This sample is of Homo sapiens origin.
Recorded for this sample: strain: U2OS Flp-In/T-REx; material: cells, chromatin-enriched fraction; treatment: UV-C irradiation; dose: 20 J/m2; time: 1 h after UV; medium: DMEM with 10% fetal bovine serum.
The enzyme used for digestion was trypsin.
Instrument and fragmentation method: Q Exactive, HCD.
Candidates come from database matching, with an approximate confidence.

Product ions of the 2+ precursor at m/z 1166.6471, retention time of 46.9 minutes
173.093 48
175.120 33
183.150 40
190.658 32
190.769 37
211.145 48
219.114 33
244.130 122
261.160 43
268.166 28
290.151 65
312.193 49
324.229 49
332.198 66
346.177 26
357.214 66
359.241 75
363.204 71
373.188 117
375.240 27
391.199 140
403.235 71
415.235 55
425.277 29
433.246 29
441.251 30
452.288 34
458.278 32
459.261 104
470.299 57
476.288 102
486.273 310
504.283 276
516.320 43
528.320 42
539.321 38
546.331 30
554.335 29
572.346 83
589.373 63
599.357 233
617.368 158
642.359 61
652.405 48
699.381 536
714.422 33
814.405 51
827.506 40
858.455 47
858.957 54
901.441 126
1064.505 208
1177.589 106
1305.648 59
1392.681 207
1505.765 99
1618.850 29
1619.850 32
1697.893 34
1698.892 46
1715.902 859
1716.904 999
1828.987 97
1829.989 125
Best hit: TAAFLLPILSQIYSDGPGEALR, very strong, 99%
Modified residues: none; Chemical formula: C107H170N26O32; Matched intensity: 88%; Backbone bonds with an ion: 17 of 21; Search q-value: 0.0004; Taxon: Homo sapiens; Order not shown by the fragments: T1-A2, P17-E19, A20-L21
What each peak is: 173.093 b2, 175.120 y1, 183.150 int(LP-CO), 211.145 int(LP), 219.114 int(AF), 244.130 b3, 261.160 int(FL), 290.151 int(AAF), 324.229 int(LLP), 332.198 int(AFL), 359.241 y3, 363.204 a4, 373.188 b4-H2O, 391.199 b4, 403.235 int(AAFL), 476.288 a5, 486.273 b5-H2O, 504.283 b5, 539.321 int(PILSQ), 589.373 a6, 599.357 b6-H2O, 617.368 b6, 642.359 y6, 652.405 int(PILSQI), 699.381 y7, 714.422 b7, 814.405 y8, 827.506 b8, 858.455 y16++, 858.957 y16++ 13C, 901.441 y9, 1064.505 y10, 1177.589 y11, 1305.648 y12, 1392.681 y13, 1505.765 y14, 1618.850 y15, 1619.850 y15 13C, 1697.893 y16-H2O, 1698.892 y16-H2O 13C, 1715.902 y16, 1716.904 y16 13C, 1828.987 y17, 1829.989 y17 13C